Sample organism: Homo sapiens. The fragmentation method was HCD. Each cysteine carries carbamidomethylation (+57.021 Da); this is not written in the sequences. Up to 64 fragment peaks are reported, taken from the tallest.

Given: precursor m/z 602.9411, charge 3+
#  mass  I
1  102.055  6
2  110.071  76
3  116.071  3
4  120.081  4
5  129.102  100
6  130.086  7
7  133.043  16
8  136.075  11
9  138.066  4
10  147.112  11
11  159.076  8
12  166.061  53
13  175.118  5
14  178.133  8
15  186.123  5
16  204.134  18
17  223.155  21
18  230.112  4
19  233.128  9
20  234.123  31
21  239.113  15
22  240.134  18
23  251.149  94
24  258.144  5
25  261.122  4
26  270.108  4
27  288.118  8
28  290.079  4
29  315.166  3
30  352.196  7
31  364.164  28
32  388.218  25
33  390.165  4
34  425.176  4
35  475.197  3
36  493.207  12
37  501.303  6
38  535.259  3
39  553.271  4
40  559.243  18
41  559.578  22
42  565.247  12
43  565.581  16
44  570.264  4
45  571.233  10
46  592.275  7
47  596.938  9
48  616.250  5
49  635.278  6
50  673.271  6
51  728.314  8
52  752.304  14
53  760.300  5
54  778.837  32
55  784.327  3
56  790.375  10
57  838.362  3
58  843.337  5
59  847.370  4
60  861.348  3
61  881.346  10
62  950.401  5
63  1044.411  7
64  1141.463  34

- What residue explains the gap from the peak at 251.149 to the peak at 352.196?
  The distance between the peaks is 101.047, which fits the residue mass of threonine (T), 101.048.

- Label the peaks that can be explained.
  y1 = 147.112 | y2 = 204.134 | y3 = 364.164 | y4 = 493.207 | y5 = 592.275 | y6 = 752.304 | y7 = 881.346 | y8 = 1044.411 | y9 = 1141.463 | y9++ = 571.233 | y10++ = 635.278 | y12++ = 728.314 | y13++ = 778.837 | y14++ = 847.370 | y14+++ = 565.247 | b2 = 251.149 | b3 = 352.196 | y1-H2O = 129.102 | y1-NH3 = 130.086 | y2-H2O = 186.123 | y4-H2O = 475.197 | y14-H2O++ = 838.362 | a2 = 223.155 | precursor-H2O+++ = 596.938 | int. TG = 159.076 | int. PY-CO = 233.128 | int. HT = 239.113 | int. EK-H2O = 240.134 | int. EK = 258.144 | int. PY = 261.122 | int. TGE-H2O = 270.108 | int. TGE = 288.118 | int. EC = 290.079 | int. GEK = 315.166 | int. PYE = 390.165 | int. HTGE = 425.176 | Imm-E = 102.055 | Imm-H = 110.071 | Imm-C(cam) = 133.043 | Imm-Y = 136.075 | y14+++ isotope = 565.581

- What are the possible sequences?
  IHTGEKPYECVECGK (confidence 95%)